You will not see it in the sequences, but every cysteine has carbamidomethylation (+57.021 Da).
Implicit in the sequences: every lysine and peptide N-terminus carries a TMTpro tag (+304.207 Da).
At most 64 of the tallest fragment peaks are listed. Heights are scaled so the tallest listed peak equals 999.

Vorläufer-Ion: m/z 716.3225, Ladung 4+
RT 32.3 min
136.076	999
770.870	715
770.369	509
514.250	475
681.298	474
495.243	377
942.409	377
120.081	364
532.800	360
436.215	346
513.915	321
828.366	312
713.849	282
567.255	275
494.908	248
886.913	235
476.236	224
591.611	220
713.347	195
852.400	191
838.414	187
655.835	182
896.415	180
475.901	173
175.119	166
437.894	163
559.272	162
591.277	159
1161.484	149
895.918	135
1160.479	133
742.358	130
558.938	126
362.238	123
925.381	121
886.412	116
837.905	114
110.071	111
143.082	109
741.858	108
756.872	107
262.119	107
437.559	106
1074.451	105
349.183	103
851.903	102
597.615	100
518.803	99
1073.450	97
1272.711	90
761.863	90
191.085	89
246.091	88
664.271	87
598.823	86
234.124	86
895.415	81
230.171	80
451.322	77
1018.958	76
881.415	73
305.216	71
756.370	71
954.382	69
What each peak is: y1 +R (175.119); y3 +SS (349.183); y4 +S (436.215); y5 +M (567.255); y6 +N (681.298); y7 +F (828.366); y8 +N (942.409); y9 +M (1073.450); y10 +S (1160.479); b1 +G (362.238); b8(2+) (532.800); b10(2+) +MD (655.835); b10(3+) (437.559); b11(2+) +D (713.347); b11(3+) (475.901); b12(2+) +G (741.858); b12(3+) (494.908); b13(2+) +G (770.369); b13(3+) (513.915); b14(2+) +Y (851.903); b15(2+) +S (895.415); y6-NH3 (664.271); y8-NH3 (925.381); b15-H2O(2+) (886.412); NF-CO internal (234.124); MN internal (246.091); NF internal (262.119); imm(H) (110.071); imm(F) (120.081); imm(Y) (136.076); intact tag (305.216); b10(3+) iso1 (437.894); b11(3+) iso1 (476.236); b12(3+) iso1 (495.243); b13(3+) iso1 (514.250); b11(2+) iso1 (713.849); b12(2+) iso1 (742.358); b13(2+) iso1 (770.870); b14(2+) iso1 (852.400); b15-H2O(2+) iso1 (886.913); b15(2+) iso1 (895.918); b15(2+) iso2 (896.415); y9 iso1 (1074.451); y10 iso1 (1161.484)
Candidate peptides:
#1 GPPSR(+14.02)GGHMDDGGYSMNFNMSSSR, fair

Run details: The sample material stems from Homo sapiens. Recorded for this sample: material: cells. Proteolysis: trypsin. Precursor fragmentation: HCD.